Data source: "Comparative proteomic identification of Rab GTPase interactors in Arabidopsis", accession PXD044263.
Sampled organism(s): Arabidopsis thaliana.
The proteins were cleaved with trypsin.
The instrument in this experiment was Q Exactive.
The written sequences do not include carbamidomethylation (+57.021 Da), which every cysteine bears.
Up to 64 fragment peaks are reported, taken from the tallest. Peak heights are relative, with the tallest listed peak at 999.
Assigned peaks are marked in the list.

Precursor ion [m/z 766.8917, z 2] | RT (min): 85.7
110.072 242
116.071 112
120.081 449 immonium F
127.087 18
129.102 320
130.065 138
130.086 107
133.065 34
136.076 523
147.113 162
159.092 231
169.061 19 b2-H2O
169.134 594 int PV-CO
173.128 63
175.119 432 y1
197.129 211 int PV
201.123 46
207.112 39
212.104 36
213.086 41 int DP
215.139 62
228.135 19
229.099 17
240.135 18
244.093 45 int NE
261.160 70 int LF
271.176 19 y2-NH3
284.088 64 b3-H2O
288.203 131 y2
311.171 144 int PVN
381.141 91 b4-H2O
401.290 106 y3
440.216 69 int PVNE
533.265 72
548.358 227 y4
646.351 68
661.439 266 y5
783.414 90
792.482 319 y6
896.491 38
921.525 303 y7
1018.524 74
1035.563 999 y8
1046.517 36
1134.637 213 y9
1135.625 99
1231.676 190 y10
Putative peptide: EGDPVNEMLFIIR [0.99]
Modified residues: none
Elemental formula: C68H109N17O21S
Monoisotopic mass: 1531.7705 Da
Explained intensity: 65%
Bonds covered: 10 of 12
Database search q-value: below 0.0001
Neutral mass: 1531.769 Da
Order taken from the database: E1-D3